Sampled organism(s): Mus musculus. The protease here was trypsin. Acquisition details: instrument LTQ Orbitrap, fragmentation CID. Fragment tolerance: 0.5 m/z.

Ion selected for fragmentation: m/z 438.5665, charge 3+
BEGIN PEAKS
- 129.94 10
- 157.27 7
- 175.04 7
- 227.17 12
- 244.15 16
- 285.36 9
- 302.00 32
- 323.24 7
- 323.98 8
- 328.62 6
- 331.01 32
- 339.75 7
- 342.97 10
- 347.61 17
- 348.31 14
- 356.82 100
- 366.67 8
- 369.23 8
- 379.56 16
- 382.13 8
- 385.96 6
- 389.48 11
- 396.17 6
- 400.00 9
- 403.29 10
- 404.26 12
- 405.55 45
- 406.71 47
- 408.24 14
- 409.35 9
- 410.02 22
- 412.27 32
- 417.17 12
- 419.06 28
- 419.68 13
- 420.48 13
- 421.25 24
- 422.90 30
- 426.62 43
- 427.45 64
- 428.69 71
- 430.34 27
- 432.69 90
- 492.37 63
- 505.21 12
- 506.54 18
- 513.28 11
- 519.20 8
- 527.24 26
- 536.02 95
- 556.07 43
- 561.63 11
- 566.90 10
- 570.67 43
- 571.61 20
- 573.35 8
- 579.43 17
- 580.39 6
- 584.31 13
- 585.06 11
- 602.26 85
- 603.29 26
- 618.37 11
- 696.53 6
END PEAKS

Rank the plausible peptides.
SRSPQRPGWSR, 99%

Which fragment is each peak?
175.04: y1; 244.15: b2 or y2-18; 302.00: y5^2+; 328.62: y8^3+; 331.01: b3; 356.82: b6^2+; 379.56: y6^2+; 396.17: b7-18^2+; 405.55: b7^2+; 432.69: prec-18^3+; 492.37: y8^2+; 505.21: y4; 536.02: y9^2+; 556.07: b5; 570.67: b10^2+; 602.26: y5; 603.29: y5 13C

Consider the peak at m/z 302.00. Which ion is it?
The ion at m/z 302.00 is y5^2+, corresponding to the last 5 residues (PGWSR), charge 2+.